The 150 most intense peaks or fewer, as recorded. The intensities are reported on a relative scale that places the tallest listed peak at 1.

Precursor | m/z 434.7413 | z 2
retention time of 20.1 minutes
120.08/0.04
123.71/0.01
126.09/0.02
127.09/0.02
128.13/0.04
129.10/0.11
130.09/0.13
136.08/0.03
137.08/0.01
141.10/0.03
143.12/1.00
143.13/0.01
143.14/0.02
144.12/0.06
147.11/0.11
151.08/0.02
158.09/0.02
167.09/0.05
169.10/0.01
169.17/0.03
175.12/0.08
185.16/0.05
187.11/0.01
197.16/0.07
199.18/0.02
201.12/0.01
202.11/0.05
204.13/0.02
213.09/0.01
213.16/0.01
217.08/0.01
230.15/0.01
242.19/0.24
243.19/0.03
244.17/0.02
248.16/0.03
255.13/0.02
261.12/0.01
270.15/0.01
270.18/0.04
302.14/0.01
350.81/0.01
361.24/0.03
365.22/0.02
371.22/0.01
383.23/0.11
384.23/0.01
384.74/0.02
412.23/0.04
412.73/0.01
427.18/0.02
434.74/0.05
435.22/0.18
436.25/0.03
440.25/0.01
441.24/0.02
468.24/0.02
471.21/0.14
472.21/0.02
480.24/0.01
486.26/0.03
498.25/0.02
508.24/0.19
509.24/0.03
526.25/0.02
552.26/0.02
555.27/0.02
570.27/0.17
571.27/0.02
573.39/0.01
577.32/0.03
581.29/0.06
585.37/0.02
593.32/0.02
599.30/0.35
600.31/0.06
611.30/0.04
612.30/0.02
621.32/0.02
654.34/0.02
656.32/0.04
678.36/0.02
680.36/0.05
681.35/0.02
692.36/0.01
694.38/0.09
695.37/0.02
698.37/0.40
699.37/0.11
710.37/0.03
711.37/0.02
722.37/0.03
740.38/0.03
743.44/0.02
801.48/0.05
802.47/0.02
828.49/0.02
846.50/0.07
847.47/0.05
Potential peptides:
#1 [+57.0215]-IVTSTYK - more likely than not, 80%
Precursor neutral mass: 867.468 Da
Explained peaks: 147.11 y1, 498.25 y4, 599.30 y5, 698.37 y6, 270.18 b2, 371.22 b3, 722.37 b6, 129.10 y1-H2O, 130.09 y1-NH3, 480.24 y4-H2O, 581.29 y5-H2O, 680.36 y6-H2O, 681.35 y6-NH3, 440.25 b4-H2O, 143.12 a1, 242.19 a2, 694.38 a6, 434.74 parent++, 201.12 internal VT, 136.08 immonium Y, 144.12 a1 13C, 243.19 a2 13C, 600.31 y5 13C, 695.37 a6 13C, 699.37 y6 13C

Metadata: Digestion of the proteins employed trypsin. MS instrument: Q Exactive HF | fragmentation: HCD.